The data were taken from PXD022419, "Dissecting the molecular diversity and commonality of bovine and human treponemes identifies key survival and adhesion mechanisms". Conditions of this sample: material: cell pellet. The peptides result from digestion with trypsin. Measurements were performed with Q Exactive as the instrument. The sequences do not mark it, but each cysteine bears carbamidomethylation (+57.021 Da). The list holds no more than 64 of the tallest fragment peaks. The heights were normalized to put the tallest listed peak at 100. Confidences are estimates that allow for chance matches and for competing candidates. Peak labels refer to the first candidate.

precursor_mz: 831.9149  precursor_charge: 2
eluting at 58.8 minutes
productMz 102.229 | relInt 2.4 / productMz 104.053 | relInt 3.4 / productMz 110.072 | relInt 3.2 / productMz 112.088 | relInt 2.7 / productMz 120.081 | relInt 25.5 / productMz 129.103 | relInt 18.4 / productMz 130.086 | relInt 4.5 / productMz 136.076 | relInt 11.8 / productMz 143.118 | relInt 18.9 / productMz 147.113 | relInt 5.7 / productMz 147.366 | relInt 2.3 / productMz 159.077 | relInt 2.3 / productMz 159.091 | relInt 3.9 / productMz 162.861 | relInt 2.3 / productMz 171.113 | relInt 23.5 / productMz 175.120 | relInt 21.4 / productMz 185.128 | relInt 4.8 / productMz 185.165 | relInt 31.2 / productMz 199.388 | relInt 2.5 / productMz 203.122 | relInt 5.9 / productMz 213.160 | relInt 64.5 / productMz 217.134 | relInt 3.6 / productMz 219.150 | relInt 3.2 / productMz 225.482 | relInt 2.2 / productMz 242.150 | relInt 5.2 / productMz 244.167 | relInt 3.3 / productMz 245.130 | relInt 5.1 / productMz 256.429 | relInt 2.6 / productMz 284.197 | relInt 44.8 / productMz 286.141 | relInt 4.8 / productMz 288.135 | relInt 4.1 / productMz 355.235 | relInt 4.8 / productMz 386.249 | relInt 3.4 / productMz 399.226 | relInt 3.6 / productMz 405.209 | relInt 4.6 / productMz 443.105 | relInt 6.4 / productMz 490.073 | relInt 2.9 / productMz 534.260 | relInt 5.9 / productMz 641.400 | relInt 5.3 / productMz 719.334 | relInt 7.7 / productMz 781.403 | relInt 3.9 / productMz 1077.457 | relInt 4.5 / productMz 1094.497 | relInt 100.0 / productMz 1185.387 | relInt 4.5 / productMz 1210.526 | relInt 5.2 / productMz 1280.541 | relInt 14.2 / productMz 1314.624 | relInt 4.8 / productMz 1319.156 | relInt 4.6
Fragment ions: Imm-M = 104.053; Imm-R-NH3 = 112.088; Imm-F = 120.081; int(AV-CO) = 143.118; int(AV) = 171.113; y(1) = 175.120; int(LA) = 185.128; a(2) = 185.165; b(2) = 213.160; int(PF-CO) = 217.134; int(AVA) = 242.150; int(PF) = 245.130; b(3) = 284.197; int(VAD) = 286.141; int(LAVA) = 355.235; y(3) = 405.209; y(4) = 534.260; y(6) = 719.334; y(9)-NH3 = 1077.457; y(9) = 1094.497
Top hit: VLAVADPFMNAETER
Confidence: 0.99
Could also be: n/a
Modified residues: none
Theoretical neutral mass: 1661.8083 Da
Precursor error: +4.2 ppm
Cleavages seen: 7 of 14
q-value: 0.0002
Protein match: Inositol 2-dehydrogenase (yrbE, A0A0B7H1R4)
Residues: 29-43
Residues the ladder does not order: V1-L2, V4-D6, P7-M9, N10-A11, T13-E14